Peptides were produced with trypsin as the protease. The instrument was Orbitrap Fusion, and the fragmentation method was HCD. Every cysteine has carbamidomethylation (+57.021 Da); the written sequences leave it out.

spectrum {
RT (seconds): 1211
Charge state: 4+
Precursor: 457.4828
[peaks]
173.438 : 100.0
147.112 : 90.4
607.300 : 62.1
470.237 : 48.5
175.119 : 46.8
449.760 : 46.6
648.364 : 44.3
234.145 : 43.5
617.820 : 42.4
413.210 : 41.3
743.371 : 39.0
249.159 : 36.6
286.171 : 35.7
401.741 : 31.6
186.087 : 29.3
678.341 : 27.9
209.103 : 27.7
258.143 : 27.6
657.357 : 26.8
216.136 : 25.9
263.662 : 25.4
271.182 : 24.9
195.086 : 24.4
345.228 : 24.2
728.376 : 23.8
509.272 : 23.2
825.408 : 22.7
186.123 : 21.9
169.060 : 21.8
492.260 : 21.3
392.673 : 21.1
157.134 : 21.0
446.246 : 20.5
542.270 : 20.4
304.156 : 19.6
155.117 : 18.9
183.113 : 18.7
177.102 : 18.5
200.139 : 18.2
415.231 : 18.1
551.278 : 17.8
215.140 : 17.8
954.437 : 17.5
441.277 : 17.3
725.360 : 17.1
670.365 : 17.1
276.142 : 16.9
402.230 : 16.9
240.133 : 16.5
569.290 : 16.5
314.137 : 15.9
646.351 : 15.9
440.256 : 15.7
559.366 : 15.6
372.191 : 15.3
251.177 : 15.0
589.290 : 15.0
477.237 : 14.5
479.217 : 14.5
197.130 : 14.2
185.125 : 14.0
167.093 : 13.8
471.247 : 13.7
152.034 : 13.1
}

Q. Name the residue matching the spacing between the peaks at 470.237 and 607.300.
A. The gap equals 137.063 and corresponds to histidine (H), which has a residue mass of 137.059.

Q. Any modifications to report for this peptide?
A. No, nothing to report.

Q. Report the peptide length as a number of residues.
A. The peptide has 16 residues.

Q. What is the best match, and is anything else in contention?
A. GKYLHAGFQFAHGHEK [99%]

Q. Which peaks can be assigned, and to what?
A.
147.112 y1
413.210 y3
470.237 y4
607.300 y5
304.156 y5++
678.341 y6
825.408 y7
477.237 y8++
186.123 b2
670.365 b6
258.143 y2-H2O
589.290 y5-H2O